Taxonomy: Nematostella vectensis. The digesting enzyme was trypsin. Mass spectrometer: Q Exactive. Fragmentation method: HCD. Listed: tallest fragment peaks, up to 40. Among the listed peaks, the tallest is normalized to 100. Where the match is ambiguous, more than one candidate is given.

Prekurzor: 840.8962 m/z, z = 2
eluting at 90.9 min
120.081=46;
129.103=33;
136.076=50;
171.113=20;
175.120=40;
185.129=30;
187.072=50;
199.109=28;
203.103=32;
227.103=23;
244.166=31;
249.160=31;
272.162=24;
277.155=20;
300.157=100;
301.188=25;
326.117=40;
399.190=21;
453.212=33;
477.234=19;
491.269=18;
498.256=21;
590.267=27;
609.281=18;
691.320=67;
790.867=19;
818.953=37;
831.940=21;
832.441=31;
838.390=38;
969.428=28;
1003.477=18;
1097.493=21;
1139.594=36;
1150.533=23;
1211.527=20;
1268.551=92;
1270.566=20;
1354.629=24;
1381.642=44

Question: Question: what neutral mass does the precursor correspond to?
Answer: Result 1679.778 Da; calc: (m/z − 1.00728) × 2.

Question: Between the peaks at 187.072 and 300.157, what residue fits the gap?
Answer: The interval measures 113.085 and matches leucine or isoleucine (L/I), residue mass 113.084.

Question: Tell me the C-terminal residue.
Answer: Arginine, symbol R.

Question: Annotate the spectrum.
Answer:
m/z 175.120: y_1
m/z 453.212: y_3
m/z 590.267: y_4
m/z 691.320: y_5
m/z 838.390: y_6
m/z 969.428: y_7
m/z 1097.493: y_8
m/z 1211.527: y_9
m/z 1268.551: y_10
m/z 1381.642: y_11
m/z 187.072: b_2
m/z 300.157: b_3
m/z 272.162: a_3
m/z 171.113: int LG
m/z 185.129: int AI
m/z 120.081: imm F
m/z 136.076: imm Y

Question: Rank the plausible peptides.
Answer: DAILGNQMFTHYDR (0.99)